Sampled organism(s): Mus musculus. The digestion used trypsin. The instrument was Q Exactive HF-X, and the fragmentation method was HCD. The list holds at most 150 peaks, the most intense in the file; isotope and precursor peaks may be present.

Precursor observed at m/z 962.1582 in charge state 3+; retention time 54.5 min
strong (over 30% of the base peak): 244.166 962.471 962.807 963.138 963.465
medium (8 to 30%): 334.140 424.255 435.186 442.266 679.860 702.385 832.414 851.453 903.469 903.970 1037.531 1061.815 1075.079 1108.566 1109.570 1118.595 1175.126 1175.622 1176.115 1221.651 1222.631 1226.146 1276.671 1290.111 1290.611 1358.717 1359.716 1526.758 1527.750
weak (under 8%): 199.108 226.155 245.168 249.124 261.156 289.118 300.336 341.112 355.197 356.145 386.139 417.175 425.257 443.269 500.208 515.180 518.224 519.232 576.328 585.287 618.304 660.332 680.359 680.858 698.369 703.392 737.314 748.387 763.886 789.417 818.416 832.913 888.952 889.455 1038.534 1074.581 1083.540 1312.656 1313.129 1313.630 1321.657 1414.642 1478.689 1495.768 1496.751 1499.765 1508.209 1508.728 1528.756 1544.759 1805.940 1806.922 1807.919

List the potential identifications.
DAFTTNSTLKPNVHHLATFSPYPTPK (99%)

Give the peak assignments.
ion	m/z
y(2)	244.166
y(4)	442.266
y(6)	702.385
y(7)	789.417
y(9)	1037.531
y(10)	1108.566
y(11)	1221.651
y(12)	1358.717
y(12)^2	679.860
y(13)	1495.768
y(13)^2	748.387
y(16)	1805.940
y(16)^2	903.469
y(19)^2	1074.581
y(21)^2	1175.126
b(3)	334.140
b(4)	435.186
b(7)	737.314
b(14)	1526.758
b(14)^2	763.886
b(15)^2	832.414
b(16)^2	888.952
y(2)-H2O	226.155
y(4)-H2O	424.255
b(4)-H2O	417.175
b(5)-H2O	518.224
b(20)-NH3^2	1083.540
b(24)-NH3^2	1312.656
internal-PT	199.108
internal-FT	249.124
internal-PNVHH	585.287
internal-PNVHHL	698.369
y(2) M+1	245.168
y(4)-H2O M+1	425.257
y(4) M+1	443.269
b(5)-H2O M+1	519.232
y(12)^2 M+1	680.359
y(12)^2 M+2	680.858
y(6) M+1	703.392
b(15)^2 M+1	832.913
b(16)^2 M+1	889.455
y(16)^2 M+1	903.970
y(9) M+1	1038.534
y(19)^2 M+1	1075.079
y(10) M+1	1109.570
y(21)^2 M+1	1175.622
y(21)^2 M+2	1176.115
y(12) M+1	1359.716
b(14) M+1	1527.750
b(14) M+2	1528.756

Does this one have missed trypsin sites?
The peptide contains none.

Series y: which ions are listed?
y2, y4, y6, y7, y9, y10, y11, y12, y13, y16, y19 and y21.